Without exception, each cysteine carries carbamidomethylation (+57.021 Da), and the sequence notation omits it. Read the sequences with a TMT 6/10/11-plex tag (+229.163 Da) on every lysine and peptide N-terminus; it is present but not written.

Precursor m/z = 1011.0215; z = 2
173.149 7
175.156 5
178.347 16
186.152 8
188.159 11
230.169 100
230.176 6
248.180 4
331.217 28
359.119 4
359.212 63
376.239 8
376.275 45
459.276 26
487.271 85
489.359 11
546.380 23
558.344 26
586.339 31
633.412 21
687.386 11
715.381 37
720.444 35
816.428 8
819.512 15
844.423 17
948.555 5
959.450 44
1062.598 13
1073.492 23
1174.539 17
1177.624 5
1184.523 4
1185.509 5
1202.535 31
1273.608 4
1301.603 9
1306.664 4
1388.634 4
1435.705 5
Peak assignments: y1 +K 376.275, y2 +L 489.359, y3 +G 546.380, y4 +S 633.412, y5 +S 720.444, y6 +V 819.512, y7 +E 948.555, y8 +N 1062.598, y9 +D 1177.624, y10 +E 1306.664, y11 +E 1435.705, b1 +E 359.212, b2 +Q 487.271, b3 +V 586.339, b4 +E 715.381, b5 +E 844.423, b6 +D 959.450, b7 +N 1073.492, b8 +E 1202.535, b9 +V 1301.603, b10 +S 1388.634, b8-H2O 1184.523, b8-NH3 1185.509, a1 331.217, a2 459.276, a3 558.344, a4 687.386, a5 816.428, a8 1174.539, a9 1273.608, EDN internal 359.119, intact tag 230.169
Candidate: EQVEEDNEVSSGLK
ID confidence: confident
Modified residues: only the fixed ones
Chemical formula: C79[13C]8H143N19[15N]2O33
Calculated monoisotopic mass: 2020.0366 Da
Precursor mass error: -4.0 ppm
Bonds covered: 13 of 13
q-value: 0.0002
Taxon: Homo sapiens
Residues whose order the peaks leave open: none

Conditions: Species in the dataset: Homo sapiens and Mus musculus. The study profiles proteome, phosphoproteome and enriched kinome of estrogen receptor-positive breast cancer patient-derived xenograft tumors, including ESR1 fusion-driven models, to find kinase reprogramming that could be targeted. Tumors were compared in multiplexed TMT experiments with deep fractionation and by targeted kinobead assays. Cryo-pulverized tumors lysed in 8M urea, LysC/trypsin digested, TMT11 labelled, high-pH RP fractionated (96 to 25 fractions); Fe-NTA phosphopeptide enrichment; Easy-nLC 1200 with Orbitrap Fusion Lumos, HCD. Recorded for this sample: material: patient-derived xenograft tumor; clinical group: ER-positive breast cancer; fraction: 05. Proteolysis was carried out with trypsin. Fragmentation was carried out by HCD.